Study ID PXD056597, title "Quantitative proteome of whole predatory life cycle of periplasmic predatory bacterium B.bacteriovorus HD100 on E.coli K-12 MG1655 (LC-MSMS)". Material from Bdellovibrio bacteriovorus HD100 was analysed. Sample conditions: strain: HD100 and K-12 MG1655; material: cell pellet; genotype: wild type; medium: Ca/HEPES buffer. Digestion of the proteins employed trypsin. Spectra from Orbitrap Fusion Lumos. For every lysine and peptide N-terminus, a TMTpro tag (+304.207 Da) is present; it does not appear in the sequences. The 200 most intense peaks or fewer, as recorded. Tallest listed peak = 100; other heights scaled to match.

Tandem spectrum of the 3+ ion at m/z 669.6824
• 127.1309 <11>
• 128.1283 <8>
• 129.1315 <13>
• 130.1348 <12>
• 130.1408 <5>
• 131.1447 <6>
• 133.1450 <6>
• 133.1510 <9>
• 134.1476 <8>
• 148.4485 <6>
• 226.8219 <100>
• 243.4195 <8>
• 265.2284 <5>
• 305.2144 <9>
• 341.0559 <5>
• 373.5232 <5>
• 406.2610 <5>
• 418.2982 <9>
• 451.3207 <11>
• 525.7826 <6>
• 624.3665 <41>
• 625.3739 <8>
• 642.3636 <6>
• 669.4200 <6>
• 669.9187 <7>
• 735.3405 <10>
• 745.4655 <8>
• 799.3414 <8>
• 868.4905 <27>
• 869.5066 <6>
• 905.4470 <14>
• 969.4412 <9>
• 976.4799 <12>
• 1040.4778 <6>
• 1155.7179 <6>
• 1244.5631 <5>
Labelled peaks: 799.3414 -> y6 | 969.4412 -> y8 | 1040.4778 -> y9 | 406.2610 -> b1 | 624.3665 -> b3 | 868.4905 -> b5 | 735.3405 -> y6-CH4SO | 905.4470 -> y8-CH4SO | 976.4799 -> y9-CH4SO | 305.2144 -> whole tag | 127.1309 -> tag reporter | 128.1283 -> tag reporter | 129.1315 -> tag reporter | 130.1348 -> tag reporter | 130.1408 -> tag reporter | 131.1447 -> tag reporter | 133.1450 -> tag reporter | 133.1510 -> tag reporter | 134.1476 -> tag reporter | 625.3739 -> b3 M+1
Sequences that fit:
- TFAPFVAGIGEM(ox)QYR 90%
PTMs: oxidation on M12
Elemental formula: C86[13C]7H140N20[15N]2O25S
Monoisotopic mass: 2006.0256 Da
Explained intensity: 53%
Bond coverage: 6 of 14
Protein match: DedA protein (dedA, Q6MRJ9)
Position in protein: 147-161
Observed mass: 2006.025 Da
Residues the ladder does not order: F2-A3, P4-F5, G8-I9, G10-R15